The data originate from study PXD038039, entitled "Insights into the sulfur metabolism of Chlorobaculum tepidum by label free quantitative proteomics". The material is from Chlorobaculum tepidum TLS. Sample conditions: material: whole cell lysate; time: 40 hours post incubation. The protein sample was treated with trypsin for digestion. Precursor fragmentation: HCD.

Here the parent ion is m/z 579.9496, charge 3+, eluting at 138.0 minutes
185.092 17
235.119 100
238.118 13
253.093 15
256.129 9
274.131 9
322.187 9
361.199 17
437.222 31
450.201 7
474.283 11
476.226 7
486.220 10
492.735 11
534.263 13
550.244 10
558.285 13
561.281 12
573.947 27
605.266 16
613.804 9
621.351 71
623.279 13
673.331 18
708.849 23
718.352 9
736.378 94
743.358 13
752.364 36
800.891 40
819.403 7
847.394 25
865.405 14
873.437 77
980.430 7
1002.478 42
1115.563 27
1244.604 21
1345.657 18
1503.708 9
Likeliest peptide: HPSATELEHDFLWR [0.99]
Calculated mass: 1736.8271 Da | Precursor error: -0.1 ppm | Explained intensity: 89% | Backbone bonds with an ion: 11 of 13 | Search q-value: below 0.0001 | From protein: Polyphosphate kinase-2-related domain-containing protein (CT1082, Q8KDG8) | Protein positions: 96-109 | Organism: Chlorobaculum tepidum
Assigned peaks:
235.119,b2
736.378,y5
873.437,y6
621.351,y4
800.891,y13++
752.364,y12++
437.222,y6++
1115.563,y8
573.947,prec-H2O+++
847.394,b8-H2O
708.849,y11++
1244.604,y9
673.331,y10++
1345.657,y10
185.092,int PS
361.199,y2
605.266,b6-H2O
253.093,int HD
865.405,b8
623.279,b6
534.263,y13+++
743.358,y12-H2O++
238.118,int PSA-H2O
558.285,y8++
474.283,y3
492.735,b9-H2O++
486.220,int PSATE
550.244,b10-H2O++
613.804,y9-H2O++
718.352,b7-H2O
256.129,int PSA
476.226,b5-H2O